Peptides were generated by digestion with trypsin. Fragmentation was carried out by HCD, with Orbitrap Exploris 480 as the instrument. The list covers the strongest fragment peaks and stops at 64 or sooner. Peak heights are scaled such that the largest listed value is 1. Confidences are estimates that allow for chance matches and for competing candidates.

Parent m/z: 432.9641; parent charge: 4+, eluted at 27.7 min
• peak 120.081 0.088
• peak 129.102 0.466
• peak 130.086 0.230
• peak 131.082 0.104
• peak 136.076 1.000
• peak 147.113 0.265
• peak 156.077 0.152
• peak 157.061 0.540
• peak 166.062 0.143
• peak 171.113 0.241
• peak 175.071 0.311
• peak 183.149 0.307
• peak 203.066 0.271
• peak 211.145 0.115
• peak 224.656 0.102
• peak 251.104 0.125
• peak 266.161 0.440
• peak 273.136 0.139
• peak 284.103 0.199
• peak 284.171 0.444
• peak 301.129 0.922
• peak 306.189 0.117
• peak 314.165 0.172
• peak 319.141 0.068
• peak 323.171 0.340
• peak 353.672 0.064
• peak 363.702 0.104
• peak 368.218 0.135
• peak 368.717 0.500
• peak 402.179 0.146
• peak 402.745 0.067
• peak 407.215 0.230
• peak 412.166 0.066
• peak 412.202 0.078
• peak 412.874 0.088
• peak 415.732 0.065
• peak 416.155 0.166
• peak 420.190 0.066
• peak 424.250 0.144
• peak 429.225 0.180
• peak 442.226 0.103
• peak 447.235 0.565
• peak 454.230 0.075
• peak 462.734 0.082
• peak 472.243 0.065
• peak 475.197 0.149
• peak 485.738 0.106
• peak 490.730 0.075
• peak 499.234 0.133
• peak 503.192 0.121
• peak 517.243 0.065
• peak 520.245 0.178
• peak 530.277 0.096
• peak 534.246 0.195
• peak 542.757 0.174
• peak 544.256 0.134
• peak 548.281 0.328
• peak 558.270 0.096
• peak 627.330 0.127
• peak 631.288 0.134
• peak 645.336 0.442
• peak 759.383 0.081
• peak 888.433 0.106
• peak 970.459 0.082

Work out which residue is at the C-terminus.
K, lysine.

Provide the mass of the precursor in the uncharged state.
1727.827 Da = 4 × (m/z − 1.00728).

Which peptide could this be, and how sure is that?
SDYHKPIENPTYHK
Confidence: 0.99
Alternatives: none found

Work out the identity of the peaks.
147.113 (y1), 284.171 (y2), 447.235 (y3), 548.281 (y4), 645.336 (y5), 323.171 (y5^2), 759.383 (y6), 888.433 (y7), 203.066 (b2), 503.192 (b4), 631.288 (b5), 970.459 (b8), 485.738 (b8^2), 542.757 (b9^2), 129.102 (y1-18), 130.086 (y1-17), 266.161 (y2-18), 429.225 (y3-18), 530.277 (y4-18), 627.330 (y5-18), 314.165 (y5-18^2), 412.202 (b7-18^2), 534.246 (b9-17^2), 175.071 (a2), 475.197 (a4), 183.149 (int(PI-28)), 211.145 (int(PI)), 273.136 (int(YH-28)), 301.129 (int(YH)), 402.179 (int(TYH)), 416.155 (int(DYH)), 454.230 (int(PIEN)), 499.234 (int(PTYH)), 136.076 (Y immonium)